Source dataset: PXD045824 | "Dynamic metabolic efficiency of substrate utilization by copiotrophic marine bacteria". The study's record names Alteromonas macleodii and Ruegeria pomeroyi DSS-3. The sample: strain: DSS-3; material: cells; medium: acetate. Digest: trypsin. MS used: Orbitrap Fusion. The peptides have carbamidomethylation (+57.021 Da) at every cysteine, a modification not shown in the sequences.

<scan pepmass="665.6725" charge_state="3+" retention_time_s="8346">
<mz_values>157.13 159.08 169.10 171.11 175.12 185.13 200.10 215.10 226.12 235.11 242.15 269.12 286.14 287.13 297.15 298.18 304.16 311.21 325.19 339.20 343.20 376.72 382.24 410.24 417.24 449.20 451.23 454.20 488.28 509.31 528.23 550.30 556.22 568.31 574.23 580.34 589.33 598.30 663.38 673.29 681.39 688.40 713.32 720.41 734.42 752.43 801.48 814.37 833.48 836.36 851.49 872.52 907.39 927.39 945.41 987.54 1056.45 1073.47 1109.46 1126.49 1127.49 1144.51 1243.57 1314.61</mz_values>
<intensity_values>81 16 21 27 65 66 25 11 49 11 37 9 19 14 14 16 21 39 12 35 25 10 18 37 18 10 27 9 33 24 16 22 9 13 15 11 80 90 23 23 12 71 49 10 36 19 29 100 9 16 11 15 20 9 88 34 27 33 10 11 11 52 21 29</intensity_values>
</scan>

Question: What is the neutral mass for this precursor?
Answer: First m/z − 1.00728, then × 3: 1993.996 Da.

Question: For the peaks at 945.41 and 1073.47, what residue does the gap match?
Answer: The spacing comes out at 128.06. That corresponds to glutamine (Q), residue mass 128.06.

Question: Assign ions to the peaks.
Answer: y1+ = 175.12; y2+ = 304.16; y3+ = 451.23; y3++ = 226.12; y4+ = 598.30; y5+ = 713.32; y6+ = 814.37; y7+ = 945.41; y8+ = 1073.47; y9+ = 1144.51; y10+ = 1243.57; y11+ = 1314.61; b2+ = 185.13; b3+ = 242.15; b4+ = 343.20; b7+ = 568.31; b8+ = 681.39; b9+ = 752.43; b10+ = 851.49; y2-NH3+ = 287.13; y8-NH3+ = 1056.45; y8-H2O++ = 528.23; y9-H2O+ = 1126.49; y9-NH3+ = 1127.49; b4-H2O+ = 325.19; b7-H2O+ = 550.30; b8-H2O+ = 663.38; b9-H2O+ = 734.42; b10-H2O+ = 833.48; a2+ = 157.13; internal GT = 159.08; internal PA = 169.10; internal LG = 171.11; internal AQ = 200.10; internal PAGI = 339.20; internal PAGIA = 410.24; internal PAGIAV = 509.31

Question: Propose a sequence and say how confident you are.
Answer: ALGTPAGIAVAQMTDFFER
Conf.: almost certain
Probable co-eluting peptide: VGCAADVYAVDALVTAIER, 3+, precursor 665.01. Ions: y3+ = 417.24; y4+ = 488.28; b6+ = 574.23; y5+ = 589.33; b7+ = 673.29; y6+ = 688.40; y7+ = 801.48; b8+ = 836.36; y8+ = 872.52; b9+ = 907.39; y9+ = 987.54